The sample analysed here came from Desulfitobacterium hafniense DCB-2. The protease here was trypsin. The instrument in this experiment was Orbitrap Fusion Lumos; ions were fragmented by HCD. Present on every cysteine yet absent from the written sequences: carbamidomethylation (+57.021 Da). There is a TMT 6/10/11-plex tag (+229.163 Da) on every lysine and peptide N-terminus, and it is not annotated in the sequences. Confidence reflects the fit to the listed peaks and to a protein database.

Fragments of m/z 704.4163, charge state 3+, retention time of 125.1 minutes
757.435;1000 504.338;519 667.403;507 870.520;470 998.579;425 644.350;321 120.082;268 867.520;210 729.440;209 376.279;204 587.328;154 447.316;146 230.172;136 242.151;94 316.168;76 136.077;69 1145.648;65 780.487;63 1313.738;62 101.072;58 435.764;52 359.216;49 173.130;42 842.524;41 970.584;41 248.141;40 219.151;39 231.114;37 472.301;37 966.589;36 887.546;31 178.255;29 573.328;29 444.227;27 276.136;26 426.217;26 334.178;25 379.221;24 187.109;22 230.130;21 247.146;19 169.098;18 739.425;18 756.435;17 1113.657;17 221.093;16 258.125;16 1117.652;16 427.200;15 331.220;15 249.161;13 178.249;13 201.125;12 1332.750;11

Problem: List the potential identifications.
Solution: ELDGLIQFVSIYGAK
Probability: 99%
Alternatives: none in contention

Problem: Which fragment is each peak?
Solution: [(101.072, "Q immonium"), (120.082, "F immonium"), (136.077, "Y immonium"), (169.098, "VS-H2O internal"), (173.130, "SI-CO internal"), (187.109, "VS internal"), (201.125, "SI internal"), (219.151, "FV-CO internal"), (221.093, "YG internal"), (230.172, "whole tag"), (242.151, "IQ internal"), (247.146, "FV internal"), (248.141, "QF-CO internal"), (276.136, "QF internal"), (316.168, "FVS-H2O internal"), (331.220, "a1"), (334.178, "FVS internal"), (359.216, "b1"), (376.279, "y1"), (447.316, "y2"), (472.301, "b2"), (504.338, "y3"), (587.328, "b3"), (644.350, "b4"), (667.403, "y4"), (729.440, "a5"), (739.425, "b5-H2O"), (757.435, "b5"), (780.487, "y5"), (842.524, "a6"), (867.520, "y6"), (870.520, "b6"), (966.589, "y7"), (970.584, "a7"), (998.579, "b7"), (1113.657, "y8"), (1117.652, "a8"), (1145.648, "b8"), (1313.738, "b10-H2O")]

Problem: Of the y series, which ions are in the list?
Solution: y1, y2, y3, y4, y5, y6, y7 and y8.

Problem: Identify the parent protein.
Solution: Aspartate--tRNA(Asp/Asn) ligase (aspS, B8FQR6), residues 338 to 352.